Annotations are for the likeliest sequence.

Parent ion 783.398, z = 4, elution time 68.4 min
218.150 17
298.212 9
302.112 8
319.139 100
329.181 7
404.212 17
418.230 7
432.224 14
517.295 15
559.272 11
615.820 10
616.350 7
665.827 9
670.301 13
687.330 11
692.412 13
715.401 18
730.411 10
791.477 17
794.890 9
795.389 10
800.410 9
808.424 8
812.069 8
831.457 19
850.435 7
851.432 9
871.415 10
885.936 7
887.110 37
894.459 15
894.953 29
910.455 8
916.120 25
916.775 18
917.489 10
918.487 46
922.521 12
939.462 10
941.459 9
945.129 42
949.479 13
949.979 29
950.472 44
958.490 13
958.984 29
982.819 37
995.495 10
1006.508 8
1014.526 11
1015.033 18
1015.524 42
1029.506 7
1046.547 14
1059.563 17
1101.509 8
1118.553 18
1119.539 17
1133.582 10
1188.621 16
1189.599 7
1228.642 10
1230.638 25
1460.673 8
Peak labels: 945.129 [y26+++], 982.819 [y27+++], 887.110 [y24+++], 916.120 [y25+++], 715.401 [y12++], 1059.563 [y9+], 791.477 [y7+], 1188.621 [y10+], 670.301 [PEGEEK internal], 692.412 [y6+], 922.521 [y8+], 995.495 [y18++], 298.212 [b3+], 808.424 [y14++], 329.181 [EKA internal]
Peptide candidates: {"ALLSSPEGEEKATSDADLKEHMVGIIFSR": "90%"}
PTMs: none
Formula: C135H220N36O47S
Bonds covered: 12 of 28
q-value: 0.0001
Observed mass: 3129.563 Da
Residues the ladder does not order: A1-L2, P6-K11, A12-D15, A16-D17, L18-K19, G24-R29
Probably mixed in: NGFIQSLKDDPSQSTNVLGEAK, charge 3, m/z 783.40; its peaks: 218.150 [y2+], 319.139 [b3+], 404.212 [y4+], 432.224 [b4+], 517.295 [y5+], 730.411 [y7+], 831.457 [y8+], 918.487 [y9+], 1046.547 [y10+], 1118.553 [b10+], 1133.582 [y11+], 1230.638 [y12+]

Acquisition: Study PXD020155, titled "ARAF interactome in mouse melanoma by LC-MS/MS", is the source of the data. Taxonomy: Mus musculus. Conditions of this sample: strain: NRAS-mutated mouse melanoma cells; material: cultured melanoma cells; medium: HAM F-12 with 10% fetal bovine serum; extract: anti-ARAF immunoprecipitation, on-bead tryptic digest. Protease: trypsin. Precursors were fragmented using HCD; instrument: Q Exactive HF-X.